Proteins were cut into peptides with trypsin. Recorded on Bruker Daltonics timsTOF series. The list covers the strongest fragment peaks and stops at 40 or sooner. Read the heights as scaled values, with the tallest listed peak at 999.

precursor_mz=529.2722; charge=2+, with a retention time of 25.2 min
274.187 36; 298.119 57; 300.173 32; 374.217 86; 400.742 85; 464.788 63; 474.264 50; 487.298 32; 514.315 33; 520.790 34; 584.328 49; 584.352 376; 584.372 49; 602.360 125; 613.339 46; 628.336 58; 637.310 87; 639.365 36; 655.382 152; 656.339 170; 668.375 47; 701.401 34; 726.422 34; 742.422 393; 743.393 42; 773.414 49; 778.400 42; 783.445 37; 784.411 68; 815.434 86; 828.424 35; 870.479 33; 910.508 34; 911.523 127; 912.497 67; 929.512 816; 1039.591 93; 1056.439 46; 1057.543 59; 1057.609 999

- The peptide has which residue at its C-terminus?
  R, that is, arginine.

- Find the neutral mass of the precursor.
  1056.530 Da, from (m/z − 1.00728) × 2.

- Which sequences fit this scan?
  EWSAPIQAR - 99%

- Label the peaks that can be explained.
  374.217 y3
487.298 y4
584.352 y5
655.382 y6
742.422 y7
910.508 y8-H2O
298.119 b2-H2O
1057.543 precursor

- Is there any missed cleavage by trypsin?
  There are none.